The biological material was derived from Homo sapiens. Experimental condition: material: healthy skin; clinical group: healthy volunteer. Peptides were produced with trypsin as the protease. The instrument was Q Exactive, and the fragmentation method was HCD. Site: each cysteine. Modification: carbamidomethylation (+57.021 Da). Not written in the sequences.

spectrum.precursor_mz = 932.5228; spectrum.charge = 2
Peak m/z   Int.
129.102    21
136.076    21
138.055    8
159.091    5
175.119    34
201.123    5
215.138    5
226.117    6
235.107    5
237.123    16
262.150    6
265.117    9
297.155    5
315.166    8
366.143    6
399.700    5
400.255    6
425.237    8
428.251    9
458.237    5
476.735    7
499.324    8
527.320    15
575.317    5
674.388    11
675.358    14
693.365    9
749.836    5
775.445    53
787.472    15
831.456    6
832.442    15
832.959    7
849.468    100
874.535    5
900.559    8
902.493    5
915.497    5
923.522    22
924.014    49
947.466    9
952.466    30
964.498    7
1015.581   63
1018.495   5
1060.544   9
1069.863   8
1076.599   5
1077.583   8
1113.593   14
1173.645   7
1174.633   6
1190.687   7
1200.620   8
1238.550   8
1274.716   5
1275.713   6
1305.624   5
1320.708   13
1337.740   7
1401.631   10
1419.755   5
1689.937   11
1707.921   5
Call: KADIVFLLDGSINFRR
P(correct): 99%
Modifications: none
Calculated mass: 1863.0367 Da
Mass error: -3.0 ppm
Share of listed intensity explained: 62%
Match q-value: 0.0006
From protein: Collagen alpha-3(VI) chain (COL6A3, P12111)
Position in protein: 1637-1652
Observed mass: 1863.031 Da
What each peak is:
175.119	y1
201.123	int. SI
297.155	b3-H2O
315.166	b3
400.255	a4
428.251	b4
499.324	a5
527.320	b5
674.388	b6
775.445	y13++
787.472	b7
831.456	y7-H2O
832.442	y7-NH3
832.959	y14++
849.468	y7
900.559	b8
923.522	p-H2O++
924.014	p-NH3++
947.466	y8-NH3
964.498	y8
1015.581	b9
1060.544	y9-NH3
1077.583	y9
1173.645	y10-NH3
1320.708	y11-NH3
1337.740	y11
1689.937	b15